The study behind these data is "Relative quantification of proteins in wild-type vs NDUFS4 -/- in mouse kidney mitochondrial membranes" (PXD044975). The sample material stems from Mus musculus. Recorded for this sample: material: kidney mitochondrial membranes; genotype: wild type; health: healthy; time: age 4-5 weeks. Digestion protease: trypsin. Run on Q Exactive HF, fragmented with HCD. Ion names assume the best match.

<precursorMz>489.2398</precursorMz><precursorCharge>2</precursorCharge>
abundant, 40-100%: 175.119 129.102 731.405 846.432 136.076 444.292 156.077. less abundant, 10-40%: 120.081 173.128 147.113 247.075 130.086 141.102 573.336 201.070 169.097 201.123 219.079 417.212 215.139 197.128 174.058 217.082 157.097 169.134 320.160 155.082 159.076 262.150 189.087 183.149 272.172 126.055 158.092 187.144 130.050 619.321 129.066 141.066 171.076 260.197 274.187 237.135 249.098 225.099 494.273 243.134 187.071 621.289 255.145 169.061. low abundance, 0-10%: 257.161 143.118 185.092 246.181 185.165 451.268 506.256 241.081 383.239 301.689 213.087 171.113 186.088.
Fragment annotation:
- y1, 175.119
- y7, 731.405
- y8, 846.432
- y4, 444.292
- b2, 247.075
- y5, 573.336
- a2, 219.079
- y1-NH3, 158.092
- y2, 274.187
- y2-NH3, 257.161
Potential peptides:
1) MDGTEGLVR [99%]
Theoretical neutral mass: 976.4648 Da | Precursor mass error: +0.3 ppm | Backbone bonds with an ion: 6 of 8 | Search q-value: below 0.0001 | Source protein: ATP synthase F(1) complex catalytic subunit beta, mitochondrial (Atp5f1b, P56480) | Protein positions: 113-121 | Cleavage: one end was not made by the enzyme | Residues whose order the peaks leave open: G3-T4, G6-L7